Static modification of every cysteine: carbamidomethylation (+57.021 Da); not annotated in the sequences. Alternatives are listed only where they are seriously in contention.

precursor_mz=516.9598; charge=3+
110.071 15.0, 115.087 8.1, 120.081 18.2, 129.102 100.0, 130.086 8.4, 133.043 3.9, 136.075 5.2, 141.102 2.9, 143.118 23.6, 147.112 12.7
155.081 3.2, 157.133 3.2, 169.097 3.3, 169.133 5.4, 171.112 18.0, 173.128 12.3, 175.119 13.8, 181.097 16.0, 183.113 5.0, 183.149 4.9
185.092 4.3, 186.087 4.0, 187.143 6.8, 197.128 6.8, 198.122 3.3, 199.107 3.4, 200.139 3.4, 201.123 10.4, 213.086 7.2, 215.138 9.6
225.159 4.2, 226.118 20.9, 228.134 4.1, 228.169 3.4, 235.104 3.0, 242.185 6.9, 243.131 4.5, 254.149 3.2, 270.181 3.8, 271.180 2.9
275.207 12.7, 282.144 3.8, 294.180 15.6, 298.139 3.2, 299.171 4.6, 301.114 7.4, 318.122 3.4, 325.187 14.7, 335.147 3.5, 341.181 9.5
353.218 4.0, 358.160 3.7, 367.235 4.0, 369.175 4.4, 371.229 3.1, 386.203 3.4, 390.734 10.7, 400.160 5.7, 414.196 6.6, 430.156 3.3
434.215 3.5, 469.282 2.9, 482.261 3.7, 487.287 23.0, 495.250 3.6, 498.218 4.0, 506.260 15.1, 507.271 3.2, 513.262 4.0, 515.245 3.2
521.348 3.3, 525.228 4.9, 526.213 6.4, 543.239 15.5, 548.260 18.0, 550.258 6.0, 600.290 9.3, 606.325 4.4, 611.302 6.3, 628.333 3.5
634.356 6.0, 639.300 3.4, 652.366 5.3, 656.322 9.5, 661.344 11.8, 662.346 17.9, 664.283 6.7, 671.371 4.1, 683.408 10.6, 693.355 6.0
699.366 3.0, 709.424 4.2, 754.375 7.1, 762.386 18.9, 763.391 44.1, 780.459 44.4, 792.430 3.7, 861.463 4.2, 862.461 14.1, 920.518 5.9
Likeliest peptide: IEDANLIPPVPDKK
Estimated confidence: very strong
Competing matches: n/a
Chemical formula: C70H117N17O22; Precursor error: +1.1 ppm; Intensity explained: 39%; Cleavages seen: 9 of 13
Ion assignments: y1-H2O 129.102; y1-NH3 130.086; y1 147.112; a2 215.138; b2 243.131; y2 275.207; int. PPV 294.180; int. ANL 299.171; int. DAN 301.114; int. PDK 341.181; b3 358.160; y7++ 390.734; int. DANL 414.196; int. EDAN 430.156; y4 487.287; int. PPVPD 506.260; a5 515.245; b5-H2O 525.228; b5-NH3 526.213; b5 543.239; int. PPVPDK 634.356; b6-NH3 639.300; b6 656.322; y6 683.408; y7 780.459

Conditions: The proteins had been digested by trypsin.